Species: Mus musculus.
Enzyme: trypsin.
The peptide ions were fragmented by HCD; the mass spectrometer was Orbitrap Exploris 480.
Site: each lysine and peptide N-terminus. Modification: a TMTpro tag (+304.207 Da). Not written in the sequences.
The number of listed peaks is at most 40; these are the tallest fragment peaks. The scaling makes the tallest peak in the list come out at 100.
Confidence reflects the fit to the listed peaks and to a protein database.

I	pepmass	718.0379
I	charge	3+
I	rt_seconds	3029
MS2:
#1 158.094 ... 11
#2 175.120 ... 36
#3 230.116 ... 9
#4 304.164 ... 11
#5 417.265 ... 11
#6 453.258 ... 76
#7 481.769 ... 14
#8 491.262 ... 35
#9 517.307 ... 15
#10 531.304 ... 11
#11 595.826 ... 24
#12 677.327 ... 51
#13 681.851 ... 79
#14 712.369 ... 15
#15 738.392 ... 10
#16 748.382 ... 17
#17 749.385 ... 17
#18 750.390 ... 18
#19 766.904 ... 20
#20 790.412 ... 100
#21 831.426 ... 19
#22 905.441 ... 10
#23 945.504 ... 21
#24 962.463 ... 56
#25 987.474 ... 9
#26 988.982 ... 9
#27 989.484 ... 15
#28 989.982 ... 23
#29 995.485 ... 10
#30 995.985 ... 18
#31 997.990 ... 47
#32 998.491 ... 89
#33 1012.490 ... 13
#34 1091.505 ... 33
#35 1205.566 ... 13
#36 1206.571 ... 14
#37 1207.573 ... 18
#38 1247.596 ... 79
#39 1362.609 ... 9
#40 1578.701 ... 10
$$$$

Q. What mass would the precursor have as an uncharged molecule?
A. With 1.00728 as the proton mass, (m/z − 1.00728) × 3 = 2151.092 Da.

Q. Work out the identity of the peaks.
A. 175.12 y1 +R | 491.26 y4 +TQS | 677.33 y6 +GE | 790.41 y7 +L | 905.44 y8 +D | 962.46 y9 +G | 1091.51 y10 +E | 1247.60 y12 +GV | 1578.70 y15 +SED | 453.26 b5^2 | 481.77 b6^2 +G | 531.30 b7^2 +V | 595.83 b8^2 +E | 681.85 b10^2 +GD | 738.39 b11^2 +L | 766.90 b12^2 +G | 831.43 b13^2 +E | 158.09 y1-NH3 | 945.50 b6-NH3 | 712.37 p-NH3^3 | 230.12 TQ internal

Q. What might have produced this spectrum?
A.
- LRSEDGVEGDLGETQSR	0.99

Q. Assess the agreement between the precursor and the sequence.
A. Taking 718.0316 as the calculated m/z, the error equals +8.8 ppm.